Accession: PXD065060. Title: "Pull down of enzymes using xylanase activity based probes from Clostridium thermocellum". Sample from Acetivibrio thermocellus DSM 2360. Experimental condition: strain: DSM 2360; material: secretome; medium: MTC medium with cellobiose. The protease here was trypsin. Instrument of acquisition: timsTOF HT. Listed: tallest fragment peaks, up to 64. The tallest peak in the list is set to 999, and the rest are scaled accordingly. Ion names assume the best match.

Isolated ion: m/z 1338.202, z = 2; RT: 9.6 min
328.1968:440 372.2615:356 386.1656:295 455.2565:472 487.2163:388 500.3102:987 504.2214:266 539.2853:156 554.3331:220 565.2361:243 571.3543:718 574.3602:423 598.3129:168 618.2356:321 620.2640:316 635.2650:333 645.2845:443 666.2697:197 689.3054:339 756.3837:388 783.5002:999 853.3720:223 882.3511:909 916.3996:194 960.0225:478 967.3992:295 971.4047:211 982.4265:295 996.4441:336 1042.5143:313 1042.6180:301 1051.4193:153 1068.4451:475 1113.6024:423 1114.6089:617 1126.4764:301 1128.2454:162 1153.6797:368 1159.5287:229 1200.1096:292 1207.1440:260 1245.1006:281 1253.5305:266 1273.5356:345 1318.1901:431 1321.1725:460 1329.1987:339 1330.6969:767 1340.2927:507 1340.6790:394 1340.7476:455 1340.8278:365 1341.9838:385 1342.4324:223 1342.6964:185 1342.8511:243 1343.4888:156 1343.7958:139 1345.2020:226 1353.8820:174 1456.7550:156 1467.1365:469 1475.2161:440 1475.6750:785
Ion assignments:
* 328.20 = AQK internal
* 372.26 = y3
* 500.31 = y4
* 554.33 = y5-NH3
* 571.35 = y5
* 666.27 = b6
* 783.50 = y7
* 882.35 = b8
* 1051.42 = b10-NH3
* 1068.45 = b10
* 1113.60 = y21++
* 1153.68 = y10
* 1253.53 = b12
* 1329.20 = prec-H2O++
Assignment: YTGQTDTDVSGQVAVLEQVIAQKPK
Estimated confidence: 0.90
Next best: none
Calculated mass: 2674.3814 Da; Share of listed intensity explained: 29%; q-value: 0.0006; Taxon: Acetivibrio thermocellus; Neutral mass: 2674.389 Da; Residues the ladder does not order: Y1-Q4, T5-D6, T7-D8, V9-S10, G11-Q12, V13-V15, L16-Q18, V19-I20, K23-K25